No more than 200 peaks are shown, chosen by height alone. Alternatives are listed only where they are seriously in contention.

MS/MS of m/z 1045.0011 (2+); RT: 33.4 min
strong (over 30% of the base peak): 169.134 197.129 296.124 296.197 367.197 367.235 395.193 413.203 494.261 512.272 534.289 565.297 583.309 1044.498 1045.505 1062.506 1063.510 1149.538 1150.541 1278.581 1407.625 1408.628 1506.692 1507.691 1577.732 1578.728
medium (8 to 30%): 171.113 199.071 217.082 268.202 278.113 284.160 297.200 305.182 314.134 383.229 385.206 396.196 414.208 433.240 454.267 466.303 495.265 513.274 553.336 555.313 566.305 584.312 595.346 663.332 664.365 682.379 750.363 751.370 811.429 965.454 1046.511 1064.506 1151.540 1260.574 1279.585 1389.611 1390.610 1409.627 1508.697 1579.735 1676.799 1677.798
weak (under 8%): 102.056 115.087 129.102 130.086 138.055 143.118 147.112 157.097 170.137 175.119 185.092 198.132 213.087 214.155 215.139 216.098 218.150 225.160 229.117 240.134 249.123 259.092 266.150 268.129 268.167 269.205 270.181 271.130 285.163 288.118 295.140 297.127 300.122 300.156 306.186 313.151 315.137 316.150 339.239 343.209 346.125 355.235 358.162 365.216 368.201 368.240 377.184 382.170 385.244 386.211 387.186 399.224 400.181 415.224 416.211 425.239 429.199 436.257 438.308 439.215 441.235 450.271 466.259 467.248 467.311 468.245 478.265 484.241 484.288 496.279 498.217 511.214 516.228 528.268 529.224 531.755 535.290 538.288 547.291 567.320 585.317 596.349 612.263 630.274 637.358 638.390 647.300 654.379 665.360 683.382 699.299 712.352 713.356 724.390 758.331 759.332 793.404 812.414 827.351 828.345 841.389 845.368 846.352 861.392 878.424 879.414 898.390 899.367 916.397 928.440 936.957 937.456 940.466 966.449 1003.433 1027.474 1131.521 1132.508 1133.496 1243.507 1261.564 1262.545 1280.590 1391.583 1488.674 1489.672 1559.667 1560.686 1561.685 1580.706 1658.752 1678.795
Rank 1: ESPVVAVEESPSQSETQSAK, almost certain, 99%
Mods: none | Molecular formula: C86H141N23O37 | Precursor error: +0.8 ppm | Matched intensity: 80% | Backbone bonds with an ion: 18 of 19 | Neutral mass: 2087.988 Da | Stretches of unproven order: E1-S2
Fragment ions: a1 at 102.056; y1-H2O at 129.102; y1-NH3 at 130.086; int(VA-CO) at 143.118; y1 at 147.112; int(SP-CO) at 157.097; int(PV-CO) at 169.134; int(PV-CO) 13C at 170.137; int(VA) at 171.113; int(SP) at 185.092; int(PV) at 197.129; int(PV) 13C at 198.132; b2-H2O at 199.071; int(SQ) at 216.098; b2 at 217.082; y2 at 218.150; int(VE) at 229.117; int(EE) at 259.092; int(SPV-H2O) at 266.150; int(VVA) at 270.181; int(SPV) at 284.160; int(SPV) 13C at 285.163; int(PSQ-H2O) at 295.140; b3-H2O at 296.124; int(PVV) at 296.197; b3-H2O 13C at 297.127; int(PVV) 13C at 297.200; int(AVE) at 300.156; y3 at 305.182; y3 13C at 306.186; int(PSQ) at 313.151; b3 at 314.134; b3 13C at 315.137; int(EES) at 346.125; int(VEE) at 358.162; int(PVVA) at 367.235; int(PVVA) 13C at 368.240; int(SPVV) at 383.229; a4 at 385.206; a4 13C at 386.211; b4-H2O at 395.193; b4-H2O 13C at 396.196; int(VAVE) at 399.224; int(SPSQ) at 400.181; b4 at 413.203; b4 13C at 414.208; y4-NH3 at 416.211; int(AVEE) at 429.199; y4 at 433.240; int(PVVAV) at 466.303; b5-H2O at 494.261; b5-H2O 13C at 495.265; b5 at 512.272; b5 13C at 513.274; int(PSQSE) at 529.224; y10++ at 531.755; y5 at 534.289; y5 13C at 535.290; a6 at 555.313; b6-H2O at 565.297; b6-H2O 13C at 566.305; b6 at 583.309; b6 13C at 584.312; b6 13C2 at 585.317; int(PVVAVE) at 595.346; int(PVVAVE) 13C at 596.349; int(PSQSET) at 630.274; a7 at 654.379; y6 at 663.332; b7-H2O at 664.365; b7 at 682.379; b7 13C at 683.382; y7 at 750.363; y7 13C at 751.370; b8-H2O at 793.404; y8-NH3 at 861.392; y8 at 878.424; y18++ at 936.957; y18++ 13C at 937.456; b9 at 940.466; y9 at 965.454; y9 13C at 966.449; y10 at 1062.506; y10 13C at 1063.510; y10 13C2 at 1064.506; y11-H2O at 1131.521; y11-NH3 at 1132.508; y11 at 1149.538; y11 13C at 1150.541; y11 13C2 at 1151.540; y12-H2O at 1260.574; y12 at 1278.581; y12 13C at 1279.585; y12 13C2 at 1280.590; y13-H2O at 1389.611; y13-H2O 13C at 1390.610; y13 at 1407.625; y13 13C at 1408.628; y13 13C2 at 1409.627; y14-H2O at 1488.674; y14-H2O 13C at 1489.672; y14 at 1506.692; y14 13C at 1507.691; y14 13C2 at 1508.697; y15 at 1577.732; y15 13C at 1578.728; y15 13C2 at 1579.735; y16 at 1676.799; y16 13C at 1677.798; y16 13C2 at 1678.795

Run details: The sample was sourced from Drosophila melanogaster. Recorded for this sample: strain: w1118; material: ovary; genotype: wild type (control); time: 3-5 days old; treatment: Nxf3 immunoprecipitation; extract: anti-Nxf3 immunoprecipitate, on-bead trypsin digest. Digest: trypsin. The mass spectrometer used was Q Exactive HF, with HCD as the fragmentation method.